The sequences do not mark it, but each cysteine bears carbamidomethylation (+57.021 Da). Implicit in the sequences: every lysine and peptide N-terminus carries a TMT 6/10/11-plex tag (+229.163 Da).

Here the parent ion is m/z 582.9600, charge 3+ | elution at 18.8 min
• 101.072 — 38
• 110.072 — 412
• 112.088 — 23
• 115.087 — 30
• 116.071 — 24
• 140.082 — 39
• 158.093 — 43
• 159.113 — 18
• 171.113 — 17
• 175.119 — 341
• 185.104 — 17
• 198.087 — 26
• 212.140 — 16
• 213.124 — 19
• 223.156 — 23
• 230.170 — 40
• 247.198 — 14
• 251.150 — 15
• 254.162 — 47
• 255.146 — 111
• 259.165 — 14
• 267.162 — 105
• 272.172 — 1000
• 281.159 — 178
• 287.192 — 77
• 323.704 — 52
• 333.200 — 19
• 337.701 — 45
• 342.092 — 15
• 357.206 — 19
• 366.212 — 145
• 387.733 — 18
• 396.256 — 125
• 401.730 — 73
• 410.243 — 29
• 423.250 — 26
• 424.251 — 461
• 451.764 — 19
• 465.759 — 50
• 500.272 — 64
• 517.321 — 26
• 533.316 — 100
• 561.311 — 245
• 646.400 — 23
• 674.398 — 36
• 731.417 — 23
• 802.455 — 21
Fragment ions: 101.072 -> immonium Q, 110.072 -> immonium H, 112.088 -> immonium R-NH3, 158.093 -> y1-NH3, 171.113 -> internal IG, 175.119 -> y1, 223.156 -> internal HI-CO, 230.170 -> intact tag, 251.150 -> internal HI, 254.162 -> y2-H2O, 255.146 -> y2-NH3, 272.172 -> y2, 281.159 -> b3++, 287.192 -> b1, 337.701 -> b4++, 357.206 -> b5-H2O++, 366.212 -> b5++, 396.256 -> a2, 401.730 -> b6++, 424.251 -> b2, 465.759 -> b7++, 500.272 -> b8-H2O++, 533.316 -> a3, 561.311 -> b3, 646.400 -> a4, 674.398 -> b4, 731.417 -> b5, 802.455 -> b6
Best candidate: GHHIGAQSVEDDPR
Certainty: 90%
Could also be: nothing close
Chemical formula: C70[13C]4H116N23[15N]O25
Theoretical neutral mass: 1745.8648 Da
Error: -3.8 ppm
Matched intensity: 88%
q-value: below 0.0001
From protein: Nebulin (Neb, A0A571BF58)
Organism: Mus musculus
Neutral mass: 1745.858 Da
Order not shown by the fragments: S8-D12

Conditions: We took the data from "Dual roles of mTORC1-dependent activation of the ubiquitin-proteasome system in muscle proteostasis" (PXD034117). Derived from Mus musculus. Recorded for this sample: material: skeletal muscle. Peptides were produced with trypsin as the protease. Spectra from Q Exactive HF.